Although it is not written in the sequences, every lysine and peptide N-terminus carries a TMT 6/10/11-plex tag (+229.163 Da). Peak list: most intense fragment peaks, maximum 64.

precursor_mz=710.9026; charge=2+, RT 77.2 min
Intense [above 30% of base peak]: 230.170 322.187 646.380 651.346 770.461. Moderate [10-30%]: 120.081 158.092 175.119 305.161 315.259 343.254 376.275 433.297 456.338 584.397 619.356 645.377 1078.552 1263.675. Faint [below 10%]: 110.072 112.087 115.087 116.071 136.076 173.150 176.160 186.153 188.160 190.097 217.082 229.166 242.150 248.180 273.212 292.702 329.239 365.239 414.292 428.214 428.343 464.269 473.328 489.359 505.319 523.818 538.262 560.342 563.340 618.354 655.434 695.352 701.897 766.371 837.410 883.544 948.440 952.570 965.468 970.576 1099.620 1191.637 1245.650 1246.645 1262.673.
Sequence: LLQADLSEFR
Assignment confidence: secure
Mods: only the fixed ones
Theoretical neutral mass: 1419.7925 Da
Error: -1.3 ppm
Cleavages seen: 9 of 9
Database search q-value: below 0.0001
Protein: Protein phosphatase 1F (PPM1F, F6XCC6)
Location: 93-102
Protein's organism: Equus caballus
Observed mass: 1419.791 Da
Fragment ions: {"y1 +R": 175.119, "y2 +F": 322.187, "y4 +SE": 538.262, "y5 +L": 651.346, "y6 +D": 766.371, "y7 +A": 837.410, "y8 +Q": 965.468, "y9 +L": 1078.552, "b1 +L": 343.254, "b2 +L": 456.338, "b3 +Q": 584.397, "b4 +A": 655.434, "b5 +D": 770.461, "b6 +L": 883.544, "b7 +S": 970.576, "b8 +E": 1099.620, "y1-NH3": 158.092, "y2-NH3": 305.161, "y8-NH3": 948.440, "b7-H2O": 952.570, "a1": 315.259, "a2": 428.343, "prec-H2O^2+": 701.897, "int(SE)": 217.082, "int(LQ)": 242.150, "int(LQAD)": 428.214, "immonium R-NH3": 112.087, "immonium F": 120.081, "intact tag": 230.170}

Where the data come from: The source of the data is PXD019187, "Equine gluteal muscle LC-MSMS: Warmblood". Source species: Equus caballus. The sample: strain: Warmblood; material: gluteus medius muscle; mixed groups: myofibrillar myopathy and control horses in one TMT10 set; extract: RIPA buffer protein extract, tryptic peptides. The protease here was trypsin. Instrument used: Q Exactive HF.